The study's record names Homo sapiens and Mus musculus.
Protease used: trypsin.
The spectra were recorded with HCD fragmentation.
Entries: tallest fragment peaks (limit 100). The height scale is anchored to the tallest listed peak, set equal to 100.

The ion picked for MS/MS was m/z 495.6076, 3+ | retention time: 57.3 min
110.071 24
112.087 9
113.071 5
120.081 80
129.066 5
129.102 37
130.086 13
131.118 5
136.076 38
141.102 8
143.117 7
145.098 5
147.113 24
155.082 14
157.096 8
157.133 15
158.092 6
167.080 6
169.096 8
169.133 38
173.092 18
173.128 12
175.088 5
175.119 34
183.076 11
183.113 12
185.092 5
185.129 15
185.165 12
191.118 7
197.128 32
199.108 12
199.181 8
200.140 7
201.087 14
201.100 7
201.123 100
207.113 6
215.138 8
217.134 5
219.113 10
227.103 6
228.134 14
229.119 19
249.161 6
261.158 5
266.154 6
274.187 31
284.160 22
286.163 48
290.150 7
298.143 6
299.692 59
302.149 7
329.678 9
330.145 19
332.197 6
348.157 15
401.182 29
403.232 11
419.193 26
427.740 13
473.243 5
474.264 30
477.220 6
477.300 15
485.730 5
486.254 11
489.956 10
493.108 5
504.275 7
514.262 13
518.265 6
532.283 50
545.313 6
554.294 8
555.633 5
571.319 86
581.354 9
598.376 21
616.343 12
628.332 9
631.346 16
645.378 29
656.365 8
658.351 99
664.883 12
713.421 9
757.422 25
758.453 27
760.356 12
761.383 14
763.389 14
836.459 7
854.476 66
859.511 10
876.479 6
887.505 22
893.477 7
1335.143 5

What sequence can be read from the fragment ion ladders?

The precursor appears at m/z 495.6076 with charge 3+; its neutral mass is 1483.801 Da.

Start at 19.018 (water plus a proton) and follow the y series from the C-terminus:
y1 175.119: +156.101 = R
y2 274.187: +99.068 = V
y3 403.232: +129.045 = E
y4 474.264: +71.032 = A
y5 571.319: +97.055 = P
y6 658.351: +87.032 = S
y7 757.422: +99.071 = V
y8 854.476: +97.054 = P
Spacing between the final y ion and MH+: 630.33 = an unresolved gap

Starting from a proton (1.007), the b series reads from the N-terminus:
b2 201.087: +200.080 = a mass that would fit A + E
b3 348.157: +147.070 = F
b4 419.193: +71.036 = A
b5 532.283: +113.090 = L/I
b6 631.346: +99.063 = V

So far the sequence reads <200.080>FALVPVSPAEVR, with masses in place of the unread parts. Leu and Ile weigh the same, so both are written L.

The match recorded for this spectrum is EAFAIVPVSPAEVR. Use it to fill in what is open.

200.080: EA, 200.080 by calculation
Total: 1483.803 Da calculated, 1483.801 Da from the precursor.

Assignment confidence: confident, 99%
Peak assignments:
112.087 → imm R-NH3
120.081 → imm F
141.102 → int PA-CO
157.096 → int SP-CO
157.133 → int AI-CO
158.092 → y1-NH3
167.080 → int SP-H2O
169.096 → int PA
169.133 → int VP-CO
173.092 → a2
175.119 → y1
183.076 → b2-H2O
185.092 → int SP
185.129 → int AI
191.118 → int AF-CO
197.128 → int VP
201.087 → b2
201.123 → int EV-CO
219.113 → int AF
229.119 → int EV
274.187 → y2
284.160 → int PVS
286.163 → y5^2
290.150 → int AFA
329.678 → y6^2
330.145 → b3-H2O
332.197 → int FAI
348.157 → b3
401.182 → b4-H2O
403.232 → y3
419.193 → b4
427.740 → y8^2
474.264 → y4
514.262 → b5-H2O
532.283 → b5
554.294 → y5-NH3
571.319 → y5
631.346 → b6
658.351 → y6
757.422 → y7
836.459 → y8-H2O
854.476 → y8